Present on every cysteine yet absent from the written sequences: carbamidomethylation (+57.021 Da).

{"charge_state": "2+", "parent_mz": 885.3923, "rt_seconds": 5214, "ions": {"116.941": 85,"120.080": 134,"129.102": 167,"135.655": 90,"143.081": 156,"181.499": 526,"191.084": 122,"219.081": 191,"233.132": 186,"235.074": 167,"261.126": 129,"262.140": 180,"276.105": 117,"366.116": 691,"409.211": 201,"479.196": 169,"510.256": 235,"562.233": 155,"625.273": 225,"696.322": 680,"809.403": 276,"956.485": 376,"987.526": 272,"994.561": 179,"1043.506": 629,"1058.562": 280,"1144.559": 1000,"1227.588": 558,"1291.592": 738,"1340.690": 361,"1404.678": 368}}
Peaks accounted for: y2 (262.140); y3 (409.211); y4 (510.256); y6 (696.322); y7 (809.403); y8 (956.485); y9 (1043.506); y10 (1144.559); y11 (1291.592); y12 (1404.678); b2 (219.081); b3 (366.116); b4 (479.196); y1-H2O (129.102); y11-CH4SO (1227.588); a2 (191.084); int(M[+15.9949]I-CO) (233.132); int(M[+15.9949]I) (261.126); immonium F (120.080)
Potential peptides:
1) SMM[+15.9949]IM[+15.9949]TSFIADTFDK - 80%
2) SM[+15.9949]MIM[+15.9949]TSFIADTFDK - 15%
Precursor neutral mass: 1768.770 Da

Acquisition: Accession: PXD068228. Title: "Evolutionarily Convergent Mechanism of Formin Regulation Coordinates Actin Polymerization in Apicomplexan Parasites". The sample under study is from Toxoplasma gondii ME49. Sample details: strain: ME49; extract: in-gel tryptic digest. Cleavage enzyme: trypsin. Instrument: Orbitrap Eclipse.